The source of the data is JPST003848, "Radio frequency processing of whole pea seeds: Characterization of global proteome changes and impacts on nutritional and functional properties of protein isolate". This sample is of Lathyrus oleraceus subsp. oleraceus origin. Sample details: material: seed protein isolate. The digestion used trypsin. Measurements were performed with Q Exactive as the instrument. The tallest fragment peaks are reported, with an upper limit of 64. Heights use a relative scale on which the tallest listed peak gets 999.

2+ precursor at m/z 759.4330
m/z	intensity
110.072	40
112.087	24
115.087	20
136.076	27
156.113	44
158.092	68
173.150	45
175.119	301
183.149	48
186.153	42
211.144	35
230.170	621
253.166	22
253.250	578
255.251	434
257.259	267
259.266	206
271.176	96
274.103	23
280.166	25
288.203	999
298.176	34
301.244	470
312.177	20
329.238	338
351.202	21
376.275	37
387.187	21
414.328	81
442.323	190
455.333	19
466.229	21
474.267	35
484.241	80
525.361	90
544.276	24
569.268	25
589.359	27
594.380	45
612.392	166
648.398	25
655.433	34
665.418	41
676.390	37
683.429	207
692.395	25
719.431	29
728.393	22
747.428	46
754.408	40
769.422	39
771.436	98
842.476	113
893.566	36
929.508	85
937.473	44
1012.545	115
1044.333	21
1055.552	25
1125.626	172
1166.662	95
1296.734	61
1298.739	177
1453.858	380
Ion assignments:
| m/z | ion |
|---|---|
| 112.087 | imm R-NH3 |
| 158.092 | y1-NH3+ |
| 175.119 | y1+ |
| 230.170 | intact tag |
| 271.176 | y2-NH3+ |
| 274.103 | SAD internal |
| 280.166 | PLS-H2O internal |
| 288.203 | y2+ |
| 298.176 | PLS internal |
| 301.244 | a1+ |
| 329.238 | b1+ |
| 387.187 | LSAD internal |
| 414.328 | a2+ |
| 442.323 | b2+ |
| 474.267 | y4+ |
| 484.241 | PLSAD internal |
| 525.361 | b3-CH4SO+ |
| 544.276 | y5-NH3+ |
| 589.359 | b3+ |
| 612.392 | b4-CH4SO+ |
| 648.398 | a4+ |
| 676.390 | b4+ |
| 683.429 | b5-CH4SO+ |
| 719.431 | a5+ |
| 747.428 | b5+ |
| 754.408 | y7-NH3+ |
| 771.436 | y7+ |
| 842.476 | y8+ |
| 893.566 | b7-CH4SO+ |
| 929.508 | y9+ |
| 1012.545 | y10-CH4SO+ |
| 1125.626 | y11-CH4SO+ |
| 1166.662 | b10-CH4SO+ |
Peptide: [+229.1629]-VLM[+15.9949]SAPLSADLR (99%)
Mods: a TMT 6/10/11-plex tag on the N-terminus and oxidation on M3; Chemical formula: C63[13C]4H117N16[15N]O20S; Theoretical neutral mass: 1516.8486 Da; Error: +1.9 ppm; Matched intensity: 63%; Bond coverage: 8 of 11; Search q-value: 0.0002; Source protein: 60S ribosomal protein L26B (KIW84_015517, A0A9D5BQU6); Position in protein: 28-39; Protein's organism: Pisum sativum; Neutral mass: 1516.851 Da; Stretches of unproven order: P6-S8, A9-D10